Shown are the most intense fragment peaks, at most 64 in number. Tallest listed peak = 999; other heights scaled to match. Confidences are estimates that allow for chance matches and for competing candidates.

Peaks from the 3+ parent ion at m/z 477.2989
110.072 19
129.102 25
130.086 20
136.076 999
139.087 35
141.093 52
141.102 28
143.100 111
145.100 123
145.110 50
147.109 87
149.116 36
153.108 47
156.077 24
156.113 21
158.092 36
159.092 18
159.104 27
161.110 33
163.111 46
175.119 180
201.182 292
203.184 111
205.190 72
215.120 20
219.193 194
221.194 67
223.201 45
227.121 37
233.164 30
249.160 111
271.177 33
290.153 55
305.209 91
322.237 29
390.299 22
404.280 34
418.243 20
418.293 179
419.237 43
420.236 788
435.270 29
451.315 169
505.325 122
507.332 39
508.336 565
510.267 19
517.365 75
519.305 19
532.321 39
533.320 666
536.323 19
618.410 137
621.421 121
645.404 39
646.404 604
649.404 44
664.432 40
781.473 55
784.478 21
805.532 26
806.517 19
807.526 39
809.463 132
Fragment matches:
* 451.32 = y1
* 508.34 = y2
* 621.42 = y3
* 784.48 = y4
* 420.24 = b1
* 533.32 = b2
* 646.40 = b3
* 809.46 = b4
* 505.33 = a2
* 618.41 = a3
* 781.47 = a4
* 136.08 = imm(Y)
* 305.21 = whole tag
Sequences that fit: {"(itraq8)-DLLYIGK(itraq8)": "98%"}
Mods: an iTRAQ 8-plex tag on the N-terminus and an iTRAQ 8-plex tag on K7 | Theoretical neutral mass: 1428.8802 Da | Error: -3.7 ppm | Intensity explained: 61% | Precursor neutral mass: 1428.875 Da

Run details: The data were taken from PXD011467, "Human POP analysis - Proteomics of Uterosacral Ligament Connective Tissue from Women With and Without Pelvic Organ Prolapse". Origin (species): Homo sapiens. The sample: material: uterosacral ligament connective tissue. The proteins were cleaved with trypsin. The instrument in this experiment was Q Exactive.